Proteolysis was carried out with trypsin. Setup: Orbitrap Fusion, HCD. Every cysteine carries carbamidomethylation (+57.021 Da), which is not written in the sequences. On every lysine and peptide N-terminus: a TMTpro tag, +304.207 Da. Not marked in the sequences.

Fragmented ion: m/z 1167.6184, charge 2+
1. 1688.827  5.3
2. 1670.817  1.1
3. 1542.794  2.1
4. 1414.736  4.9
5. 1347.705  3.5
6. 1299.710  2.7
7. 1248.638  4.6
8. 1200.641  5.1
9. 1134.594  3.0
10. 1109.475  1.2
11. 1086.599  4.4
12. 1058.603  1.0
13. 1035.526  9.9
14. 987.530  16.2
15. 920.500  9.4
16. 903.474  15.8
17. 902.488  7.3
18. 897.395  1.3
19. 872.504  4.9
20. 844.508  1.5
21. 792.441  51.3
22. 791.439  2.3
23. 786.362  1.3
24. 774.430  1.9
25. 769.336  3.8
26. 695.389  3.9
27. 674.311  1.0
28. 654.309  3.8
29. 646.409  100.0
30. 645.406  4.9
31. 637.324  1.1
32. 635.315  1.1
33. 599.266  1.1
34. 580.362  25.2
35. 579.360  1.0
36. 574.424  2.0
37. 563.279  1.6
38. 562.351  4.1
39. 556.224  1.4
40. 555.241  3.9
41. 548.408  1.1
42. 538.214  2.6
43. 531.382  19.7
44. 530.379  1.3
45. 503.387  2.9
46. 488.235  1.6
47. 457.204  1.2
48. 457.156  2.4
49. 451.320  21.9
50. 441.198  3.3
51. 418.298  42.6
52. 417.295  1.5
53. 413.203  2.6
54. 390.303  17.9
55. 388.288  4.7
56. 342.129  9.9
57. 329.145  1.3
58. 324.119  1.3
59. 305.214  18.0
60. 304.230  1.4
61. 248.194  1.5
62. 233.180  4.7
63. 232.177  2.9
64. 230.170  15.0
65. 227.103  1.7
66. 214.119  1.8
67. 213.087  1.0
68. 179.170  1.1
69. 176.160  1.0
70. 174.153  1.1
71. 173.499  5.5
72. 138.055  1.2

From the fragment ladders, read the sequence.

Converting the precursor at m/z 1167.6184 (2+) to neutral mass gives 2333.222 Da.

y ions in order from the C-terminus, measured from water plus a proton (19.018):
y1 451.320: +432.302 = K(+304.21)
y2 580.362: +129.042 = E
y3 695.389: +115.027 = D
y4 792.441: +97.052 = P
y5 920.500: +128.059 = Q
y6 1035.526: +115.026 = D
y7 1134.594: +99.068 = V
y8 1248.638: +114.044 = N
y9 1347.705: +99.067 = V
y? 1688.827: +341.122 = a gap that this step does not resolve
The last y ion falls 645.40 short of MH+, which corresponds to a gap that this step does not resolve

The b ions, taken from the N-terminus, build up from a proton (1.007):
b1 418.298: +417.291 = L/I with the terminal +304.21
b2 531.382: +113.084 = L/I
b3 646.409: +115.027 = D
b5 872.504: +226.095 = tentatively E + P, order unknown
b6 987.530: +115.026 = D
b7 1086.599: +99.069 = V
b8 1200.641: +114.042 = N
b9 1299.710: +99.069 = V
b10 1414.736: +115.026 = D
b11 1542.794: +128.058 = Q

Result: LLD<226.095>DVNVDQPDEK, incomplete where a mass is shown. I and L are not distinguished.

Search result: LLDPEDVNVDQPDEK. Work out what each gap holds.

- PE: calculated 226.095, observed 226.095
Total: 2333.225 Da calculated, 2333.222 Da from the precursor.

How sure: 0.99
Labelled peaks: 451.320 [y1], 580.362 [y2], 695.389 [y3], 792.441 [y4], 920.500 [y5], 1035.526 [y6], 1134.594 [y7], 1248.638 [y8], 1347.705 [y9], 1688.827 [y12], 418.298 [b1], 531.382 [b2], 646.409 [b3], 872.504 [b5], 987.530 [b6], 1086.599 [b7], 1200.641 [b8], 1299.710 [b9], 1414.736 [b10], 1542.794 [b11], 562.351 [y2-H2O], 774.430 [y4-H2O], 902.488 [y5-H2O], 903.474 [y5-NH3], 1670.817 [y12-H2O], 390.303 [a1], 503.387 [a2], 844.508 [a5], 1058.603 [a7], 213.087 [int(DP)], 214.119 [int(VN)], 227.103 [int(PE)], 324.119 [int(DPE-H2O)], 329.145 [int(DVN)], 342.129 [int(DPE)], 441.198 [int(PEDV)], 457.156 [int(DPED)], 457.204 [int(NVDQ)], 555.241 [int(PEDVN)], 654.309 [int(PEDVNV)], 305.214 [whole tag]